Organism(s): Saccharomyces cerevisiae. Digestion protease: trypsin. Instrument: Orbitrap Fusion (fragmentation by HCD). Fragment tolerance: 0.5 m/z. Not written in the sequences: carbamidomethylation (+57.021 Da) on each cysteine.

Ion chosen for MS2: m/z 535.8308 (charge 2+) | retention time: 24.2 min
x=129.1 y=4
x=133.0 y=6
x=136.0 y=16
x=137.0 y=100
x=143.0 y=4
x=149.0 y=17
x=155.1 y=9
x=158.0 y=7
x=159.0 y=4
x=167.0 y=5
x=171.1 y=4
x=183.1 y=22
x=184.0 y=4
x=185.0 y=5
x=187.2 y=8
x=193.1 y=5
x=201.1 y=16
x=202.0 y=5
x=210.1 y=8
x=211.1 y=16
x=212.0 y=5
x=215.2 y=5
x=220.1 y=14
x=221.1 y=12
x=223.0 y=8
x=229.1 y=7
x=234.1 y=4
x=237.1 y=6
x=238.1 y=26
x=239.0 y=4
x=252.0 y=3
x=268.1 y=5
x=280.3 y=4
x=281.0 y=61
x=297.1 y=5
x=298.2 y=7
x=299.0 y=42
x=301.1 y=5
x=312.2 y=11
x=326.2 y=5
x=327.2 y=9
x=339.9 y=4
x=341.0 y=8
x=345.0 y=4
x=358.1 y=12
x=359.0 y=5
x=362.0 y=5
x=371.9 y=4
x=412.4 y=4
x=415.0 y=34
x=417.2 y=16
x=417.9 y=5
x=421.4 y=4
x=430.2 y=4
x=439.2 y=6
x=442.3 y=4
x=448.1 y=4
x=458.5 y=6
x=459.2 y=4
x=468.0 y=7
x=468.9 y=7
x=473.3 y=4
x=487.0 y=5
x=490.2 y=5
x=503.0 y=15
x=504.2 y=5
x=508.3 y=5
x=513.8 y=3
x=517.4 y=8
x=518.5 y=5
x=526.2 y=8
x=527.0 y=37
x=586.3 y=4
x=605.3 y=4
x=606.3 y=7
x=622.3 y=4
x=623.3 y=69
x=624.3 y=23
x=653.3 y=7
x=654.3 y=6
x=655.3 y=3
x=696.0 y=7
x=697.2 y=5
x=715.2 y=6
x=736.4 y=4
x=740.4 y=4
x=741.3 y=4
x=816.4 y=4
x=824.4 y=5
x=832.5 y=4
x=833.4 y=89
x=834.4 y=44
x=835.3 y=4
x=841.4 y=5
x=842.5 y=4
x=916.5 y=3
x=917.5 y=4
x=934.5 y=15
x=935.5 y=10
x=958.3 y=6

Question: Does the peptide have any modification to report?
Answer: Yes. Mods: a heavy SILAC label on K1 and a heavy SILAC label on K10.

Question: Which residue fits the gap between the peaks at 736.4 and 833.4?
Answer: The gap comes to 97.0. The residue that fits is proline (P), residue mass 97.1.

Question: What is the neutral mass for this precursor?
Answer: 1069.647 Da [(m/z − 1.00728) × 2].

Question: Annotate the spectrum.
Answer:
mz,ion
155.1,y1+ +K(+8)
326.2,y3+ +GN
439.2,y4+ +L
526.2,y5+ +S
623.3,y6+ +P
312.2,y6++
736.4,y7+ +I
833.4,y8+ +P
417.2,y8++
934.5,y9+ +T
238.1,b2+ +K(+8)T
137.0,y1-H2O+
252.0,y2-NH3+
508.3,y5-H2O+
605.3,y6-H2O+
606.3,y6-NH3+
816.4,y8-NH3+
917.5,y9-NH3+
220.1,b2-H2O+
430.2,b4-H2O+
210.1,a2+
527.0,precursor-H2O++
624.3,y6+ isotope
834.4,y8+ isotope
935.5,y9+ isotope

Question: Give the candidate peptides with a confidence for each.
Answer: K(+8)TPIPSLGNK(+8)
Reliability: 99%

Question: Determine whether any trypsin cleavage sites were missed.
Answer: No missed sites.

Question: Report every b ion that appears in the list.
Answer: b2.